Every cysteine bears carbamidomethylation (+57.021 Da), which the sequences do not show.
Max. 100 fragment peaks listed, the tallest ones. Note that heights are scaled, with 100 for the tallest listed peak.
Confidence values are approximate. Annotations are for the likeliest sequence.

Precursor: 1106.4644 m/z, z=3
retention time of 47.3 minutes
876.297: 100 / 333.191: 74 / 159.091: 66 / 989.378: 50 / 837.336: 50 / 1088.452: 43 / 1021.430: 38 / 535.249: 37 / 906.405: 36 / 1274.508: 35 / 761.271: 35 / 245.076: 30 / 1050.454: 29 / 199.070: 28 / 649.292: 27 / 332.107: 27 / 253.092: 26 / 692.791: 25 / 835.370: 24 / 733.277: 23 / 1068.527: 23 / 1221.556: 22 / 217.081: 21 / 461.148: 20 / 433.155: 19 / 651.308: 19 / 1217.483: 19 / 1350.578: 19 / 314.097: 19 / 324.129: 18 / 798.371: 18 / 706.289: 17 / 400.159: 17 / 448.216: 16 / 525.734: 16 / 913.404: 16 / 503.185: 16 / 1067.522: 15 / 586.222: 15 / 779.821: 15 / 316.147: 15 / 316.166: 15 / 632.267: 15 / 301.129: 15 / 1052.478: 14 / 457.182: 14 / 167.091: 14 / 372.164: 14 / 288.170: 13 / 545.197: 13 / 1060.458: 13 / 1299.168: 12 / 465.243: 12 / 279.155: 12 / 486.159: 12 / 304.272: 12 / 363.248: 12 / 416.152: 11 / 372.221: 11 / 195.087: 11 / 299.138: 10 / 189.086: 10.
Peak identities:
y2 +WK: 333.191
y3 +D: 448.216
y4 +S: 535.249
y5 +N: 649.292
y6 +W: 835.370
y7 +A: 906.405
y8 +D: 1021.430
y10 +SI: 1221.556
y11 +E: 1350.578
b2 +DT: 217.081
b3 +D: 332.107
b4 +E: 461.148
b6 +YH: 761.271
b7 +D: 876.297
b8 +I: 989.378
b9 +V: 1088.452
b10 +E: 1217.483
b11 +G: 1274.508
b12++ +H: 706.289
b13++ +F: 779.821
b14++ +D: 837.336
y2-NH3: 316.166
y5-NH3: 632.267
y5-H2O++: 316.147
b2-H2O: 199.070
b3-H2O: 314.097
a2: 189.086
a4: 433.155
a6: 733.277
a9: 1060.458
int GH-CO: 167.091
int GH: 195.087
int DE: 245.076
int HD: 253.092
int YH: 301.129
int EGH: 324.129
int AWN: 372.164
int HFD: 400.159
int YHD: 416.152
int GHFD: 457.182
int HDIV: 465.243
int WNSD: 503.185
int DEYH: 545.197
immonium W: 159.091
Hits:
* DTDEYHDIVEGHFDFFESIDAWNSDWK | 99%
Theoretical neutral mass: 3316.3898 Da; Error: -5.5 ppm; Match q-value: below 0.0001; Protein's organism: Flavobacterium johnsoniae; Stretches of unproven order: D1-T2, Y5-H6, S18-I19, W26-K27

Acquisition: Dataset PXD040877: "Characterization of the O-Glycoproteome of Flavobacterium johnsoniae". Derived from Flavobacterium johnsoniae UW101. Recorded for this sample: strain: UW101; material: soluble fraction; extract: SDS-PAGE gel bands, trypsin digest. The proteins underwent trypsin digestion. MS/MS acquired on Orbitrap Fusion Lumos.